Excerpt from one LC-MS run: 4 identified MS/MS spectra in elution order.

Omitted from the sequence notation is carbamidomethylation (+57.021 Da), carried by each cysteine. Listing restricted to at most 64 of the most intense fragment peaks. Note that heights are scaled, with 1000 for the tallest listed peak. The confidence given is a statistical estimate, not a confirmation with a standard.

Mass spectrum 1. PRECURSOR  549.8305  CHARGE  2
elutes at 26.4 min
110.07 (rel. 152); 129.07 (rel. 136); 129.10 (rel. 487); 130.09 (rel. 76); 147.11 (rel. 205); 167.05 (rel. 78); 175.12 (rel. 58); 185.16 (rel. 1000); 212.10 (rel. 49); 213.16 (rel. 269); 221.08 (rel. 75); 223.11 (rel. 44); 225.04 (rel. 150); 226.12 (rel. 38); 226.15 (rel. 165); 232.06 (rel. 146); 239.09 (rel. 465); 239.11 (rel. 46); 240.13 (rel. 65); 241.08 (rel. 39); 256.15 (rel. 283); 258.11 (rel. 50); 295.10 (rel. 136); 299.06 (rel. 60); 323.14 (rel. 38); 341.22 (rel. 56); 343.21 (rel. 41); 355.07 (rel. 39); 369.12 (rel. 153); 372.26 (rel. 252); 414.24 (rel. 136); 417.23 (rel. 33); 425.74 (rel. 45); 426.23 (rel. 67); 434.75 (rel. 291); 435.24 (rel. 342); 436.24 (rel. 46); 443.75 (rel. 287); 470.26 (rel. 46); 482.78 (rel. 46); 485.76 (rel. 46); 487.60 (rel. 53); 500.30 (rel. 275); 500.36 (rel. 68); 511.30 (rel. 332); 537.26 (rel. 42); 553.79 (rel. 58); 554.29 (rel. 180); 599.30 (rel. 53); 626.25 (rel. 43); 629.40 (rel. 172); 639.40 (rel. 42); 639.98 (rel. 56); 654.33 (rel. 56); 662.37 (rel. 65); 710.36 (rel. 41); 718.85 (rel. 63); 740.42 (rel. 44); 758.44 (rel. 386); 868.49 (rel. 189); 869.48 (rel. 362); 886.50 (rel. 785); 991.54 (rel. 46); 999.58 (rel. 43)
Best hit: VIQEEKPKK
Reliability: confident
Residues whose order the peaks leave open: P7-K8
Ion assignments: y1 = 147.11, y3 = 372.26, y4 = 500.36, y5 = 629.40, y6 = 758.44, y7 = 886.50, y7(2+) = 443.75, y8 = 999.58, y8(2+) = 500.30, b2 = 213.16, b3 = 341.22, b4 = 470.26, b5 = 599.30, y1-H2O = 129.10, y1-NH3 = 130.09, y7-H2O = 868.49, y7-NH3 = 869.48, y7-H2O(2+) = 434.75, y7-NH3(2+) = 435.24, a2 = 185.16, internal KP = 226.15, internal QE = 258.11

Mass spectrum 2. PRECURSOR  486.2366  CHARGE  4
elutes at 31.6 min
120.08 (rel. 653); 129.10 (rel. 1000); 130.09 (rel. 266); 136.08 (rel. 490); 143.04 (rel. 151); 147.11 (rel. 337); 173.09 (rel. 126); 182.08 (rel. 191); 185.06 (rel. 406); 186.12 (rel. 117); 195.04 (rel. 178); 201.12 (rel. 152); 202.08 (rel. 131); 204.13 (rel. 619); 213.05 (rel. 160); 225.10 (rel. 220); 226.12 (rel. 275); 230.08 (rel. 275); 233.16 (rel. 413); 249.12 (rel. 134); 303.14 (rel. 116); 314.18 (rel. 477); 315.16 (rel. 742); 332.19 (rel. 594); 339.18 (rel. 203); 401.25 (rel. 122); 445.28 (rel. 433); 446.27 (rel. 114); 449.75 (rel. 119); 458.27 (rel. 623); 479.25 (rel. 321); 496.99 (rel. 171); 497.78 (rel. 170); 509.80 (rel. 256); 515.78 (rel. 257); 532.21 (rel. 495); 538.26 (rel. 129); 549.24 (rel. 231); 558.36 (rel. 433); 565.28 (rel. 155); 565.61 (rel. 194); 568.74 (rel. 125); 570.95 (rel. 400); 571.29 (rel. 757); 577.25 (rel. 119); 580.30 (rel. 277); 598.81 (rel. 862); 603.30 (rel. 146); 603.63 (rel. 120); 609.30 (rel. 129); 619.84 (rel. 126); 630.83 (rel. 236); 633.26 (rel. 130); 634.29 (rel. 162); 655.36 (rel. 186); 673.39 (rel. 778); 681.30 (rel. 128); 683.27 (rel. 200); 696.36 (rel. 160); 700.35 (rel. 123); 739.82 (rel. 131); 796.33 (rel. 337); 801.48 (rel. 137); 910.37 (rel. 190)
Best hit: [Carbamyl]-ICPHMTEDNKDLIQGK
Reliability: confident
Residues whose order the peaks leave open: I1-M5
Ion assignments: y1 = 147.11, y2 = 204.13, y3 = 332.19, y4 = 445.28, y5 = 558.36, y6 = 673.39, y7 = 801.48, y7(2+) = 401.25, y8(2+) = 458.27, y9(2+) = 515.78, y10(2+) = 580.30, y11(2+) = 630.83, y1-NH3 = 130.09, y2-H2O = 186.12, y3-H2O = 314.18, y3-NH3 = 315.16, y8-NH3(2+) = 449.75, y10-H2O(2+) = 571.29, a1 = 129.10, internal DN-CO = 202.08, internal DN = 230.08

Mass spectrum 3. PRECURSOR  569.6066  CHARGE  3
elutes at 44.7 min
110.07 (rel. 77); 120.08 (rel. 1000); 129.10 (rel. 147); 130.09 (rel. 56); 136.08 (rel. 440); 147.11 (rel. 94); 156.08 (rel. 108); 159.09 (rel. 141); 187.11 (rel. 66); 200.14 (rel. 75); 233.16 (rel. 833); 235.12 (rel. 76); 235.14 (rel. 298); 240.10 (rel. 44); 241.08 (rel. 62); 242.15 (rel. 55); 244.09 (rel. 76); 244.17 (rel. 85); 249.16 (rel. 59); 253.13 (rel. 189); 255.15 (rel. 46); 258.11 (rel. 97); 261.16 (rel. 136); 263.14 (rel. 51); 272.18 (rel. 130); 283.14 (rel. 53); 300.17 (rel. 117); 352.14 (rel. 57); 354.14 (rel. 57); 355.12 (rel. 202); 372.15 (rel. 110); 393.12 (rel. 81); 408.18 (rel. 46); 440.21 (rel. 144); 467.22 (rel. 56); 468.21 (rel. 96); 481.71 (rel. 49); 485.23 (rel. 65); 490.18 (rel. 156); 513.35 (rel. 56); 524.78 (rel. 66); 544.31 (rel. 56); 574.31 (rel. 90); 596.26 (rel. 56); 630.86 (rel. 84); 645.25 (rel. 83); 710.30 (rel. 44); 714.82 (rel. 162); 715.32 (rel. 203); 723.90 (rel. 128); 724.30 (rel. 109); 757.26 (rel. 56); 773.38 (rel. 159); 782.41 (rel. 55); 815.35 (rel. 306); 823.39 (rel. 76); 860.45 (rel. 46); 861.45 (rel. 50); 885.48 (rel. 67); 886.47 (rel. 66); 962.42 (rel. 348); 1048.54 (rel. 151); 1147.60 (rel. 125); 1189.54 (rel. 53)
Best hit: FIQENIFGICPHMT
Reliability: probable
Residues whose order the peaks leave open: F1-I2, Q3-E4, N5-I6, G8-I9, C10-T14
Ion assignments: y5 = 645.25, y7 = 815.35, y7(2+) = 408.18, y8 = 962.42, y8(2+) = 481.71, y10 = 1189.54, b2 = 261.16, y12-H2O(2+) = 714.82, y12-NH3(2+) = 715.32, a2 = 233.16, internal QEN-H2O = 354.14, internal QEN = 372.15, internal IQEN = 485.23, immonium H = 110.07, immonium F = 120.08

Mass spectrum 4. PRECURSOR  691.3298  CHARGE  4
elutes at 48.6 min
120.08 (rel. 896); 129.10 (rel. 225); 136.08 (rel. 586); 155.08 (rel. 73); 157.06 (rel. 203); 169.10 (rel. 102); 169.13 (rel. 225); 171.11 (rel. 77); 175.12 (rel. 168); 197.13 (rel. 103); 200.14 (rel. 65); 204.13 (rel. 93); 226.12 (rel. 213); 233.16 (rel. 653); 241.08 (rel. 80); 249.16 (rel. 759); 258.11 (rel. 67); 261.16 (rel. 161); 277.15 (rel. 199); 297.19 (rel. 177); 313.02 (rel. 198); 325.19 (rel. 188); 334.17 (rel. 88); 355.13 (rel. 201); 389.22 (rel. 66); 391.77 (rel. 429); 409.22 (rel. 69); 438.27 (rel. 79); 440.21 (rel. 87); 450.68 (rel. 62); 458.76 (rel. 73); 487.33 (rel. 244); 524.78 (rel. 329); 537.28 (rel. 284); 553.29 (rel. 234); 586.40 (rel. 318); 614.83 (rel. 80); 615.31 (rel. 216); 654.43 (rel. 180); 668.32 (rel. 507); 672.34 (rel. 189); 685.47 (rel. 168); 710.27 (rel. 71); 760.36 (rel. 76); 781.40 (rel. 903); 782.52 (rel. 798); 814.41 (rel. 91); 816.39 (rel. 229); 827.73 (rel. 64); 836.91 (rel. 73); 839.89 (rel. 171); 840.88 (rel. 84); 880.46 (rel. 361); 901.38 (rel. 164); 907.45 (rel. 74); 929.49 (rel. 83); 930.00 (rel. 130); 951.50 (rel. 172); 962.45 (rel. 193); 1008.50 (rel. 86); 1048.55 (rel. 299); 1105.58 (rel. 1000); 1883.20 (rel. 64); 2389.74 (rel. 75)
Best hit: SCPSYWWNGDKYLGPAVLMQAYR
Reliability: probable
Residues whose order the peaks leave open: S1-L13, A21-Y22
Ion assignments: y1 = 175.12, y3 = 409.22, y4 = 537.28, y5 = 668.32, y6 = 781.40, y7 = 880.46, y8 = 951.50, y9 = 1048.55, y9(2+) = 524.78, y10 = 1105.58, y10(2+) = 553.29, internal GPA = 226.12, internal GPAV = 325.19, internal YLG = 334.17, immonium Y = 136.08

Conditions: Origin (species): Homo sapiens. The fragmentation method was HCD.